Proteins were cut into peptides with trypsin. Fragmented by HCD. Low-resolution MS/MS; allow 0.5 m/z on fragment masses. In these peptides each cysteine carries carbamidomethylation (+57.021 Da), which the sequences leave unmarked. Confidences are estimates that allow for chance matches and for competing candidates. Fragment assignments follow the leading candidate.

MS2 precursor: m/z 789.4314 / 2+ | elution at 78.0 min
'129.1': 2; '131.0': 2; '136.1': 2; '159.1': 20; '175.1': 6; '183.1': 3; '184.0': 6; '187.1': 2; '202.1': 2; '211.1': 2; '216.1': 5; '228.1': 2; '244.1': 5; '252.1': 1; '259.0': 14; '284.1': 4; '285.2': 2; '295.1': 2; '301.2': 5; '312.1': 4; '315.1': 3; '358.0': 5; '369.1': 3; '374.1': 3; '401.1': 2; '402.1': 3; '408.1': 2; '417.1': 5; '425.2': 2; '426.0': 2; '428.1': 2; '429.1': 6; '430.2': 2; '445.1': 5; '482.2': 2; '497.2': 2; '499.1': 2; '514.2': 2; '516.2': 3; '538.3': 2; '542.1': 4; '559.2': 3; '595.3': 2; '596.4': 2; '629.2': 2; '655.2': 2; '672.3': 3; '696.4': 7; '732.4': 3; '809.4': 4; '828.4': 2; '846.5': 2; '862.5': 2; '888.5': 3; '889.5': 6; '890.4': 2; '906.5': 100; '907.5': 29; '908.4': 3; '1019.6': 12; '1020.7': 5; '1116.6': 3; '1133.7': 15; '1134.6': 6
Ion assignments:
m/z 175.1: y1
m/z 312.1: y2
m/z 425.2: y3
m/z 538.3: y4
m/z 696.4: y6
m/z 809.4: y7
m/z 906.5: y8
m/z 1019.6: y9
m/z 1133.7: y10
m/z 131.0: b1
m/z 202.1: b2
m/z 259.0: b3
m/z 445.1: b4
m/z 559.2: b5
m/z 672.3: b6
m/z 888.5: y8-H2O
m/z 889.5: y8-NH3
m/z 1116.6: y10-NH3
m/z 184.0: b2-H2O
m/z 542.1: b5-NH3
m/z 655.2: b6-NH3
m/z 417.1: a4
m/z 159.1: W immonium
m/z 890.4: y8-NH3 isotope
m/z 907.5: y8 isotope
m/z 1020.7: y9 isotope
m/z 1134.6: y10 isotope
Candidate sequences:
1. [Carbamyl]-SAGWNIPIGTLIHR	75%
2. [Carbamyl]-SAGWNIPIGTLLHR	15%
Observed mass: 1576.848 Da